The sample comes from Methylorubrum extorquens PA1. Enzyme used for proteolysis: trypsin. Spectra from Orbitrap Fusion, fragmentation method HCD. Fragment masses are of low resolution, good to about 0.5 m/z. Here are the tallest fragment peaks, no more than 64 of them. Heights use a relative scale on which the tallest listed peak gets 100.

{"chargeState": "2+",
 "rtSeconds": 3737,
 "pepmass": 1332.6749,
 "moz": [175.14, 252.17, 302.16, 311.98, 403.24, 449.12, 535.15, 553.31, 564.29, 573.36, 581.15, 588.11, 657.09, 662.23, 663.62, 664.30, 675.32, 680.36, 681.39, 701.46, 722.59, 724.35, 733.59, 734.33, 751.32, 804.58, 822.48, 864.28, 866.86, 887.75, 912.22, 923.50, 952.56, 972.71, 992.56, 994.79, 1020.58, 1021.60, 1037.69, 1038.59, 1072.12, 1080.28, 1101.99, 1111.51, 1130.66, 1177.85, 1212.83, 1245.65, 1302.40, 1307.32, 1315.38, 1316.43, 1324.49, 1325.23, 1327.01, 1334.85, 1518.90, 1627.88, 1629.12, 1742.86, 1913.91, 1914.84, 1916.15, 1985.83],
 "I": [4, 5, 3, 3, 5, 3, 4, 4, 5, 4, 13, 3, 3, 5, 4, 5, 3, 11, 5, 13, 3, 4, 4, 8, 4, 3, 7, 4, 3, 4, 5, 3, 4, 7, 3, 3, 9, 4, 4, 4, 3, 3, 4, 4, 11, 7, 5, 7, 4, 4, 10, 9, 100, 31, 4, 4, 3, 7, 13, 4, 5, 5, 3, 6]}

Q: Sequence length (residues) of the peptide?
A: Number of residues: 26.

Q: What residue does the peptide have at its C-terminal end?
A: R, that is, arginine.

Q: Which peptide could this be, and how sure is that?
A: {"QIAMHVAATNPTALDASGVDQAVVER": "99%"}

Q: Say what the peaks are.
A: 175.14 [y(1)], 403.24 [y(3)], 553.31 [a(5)], 564.29 [b(5)-NH3], 573.36 [y(5)], 581.15 [b(5)], 680.36 [b(6)], 681.39 [b(6) M+1], 701.46 [y(6)], 734.33 [b(7)-NH3], 751.32 [b(7)], 804.58 [b(8)-H2O], 822.48 [b(8)], 923.50 [b(9)], 972.71 [y(9)], 1020.58 [b(10)-NH3], 1021.60 [b(10)-NH3 M+1], 1130.66 [y(11)], 1245.65 [y(12)], 1627.88 [y(16)], 1913.91 [y(19)], 1914.84 [y(19) M+1]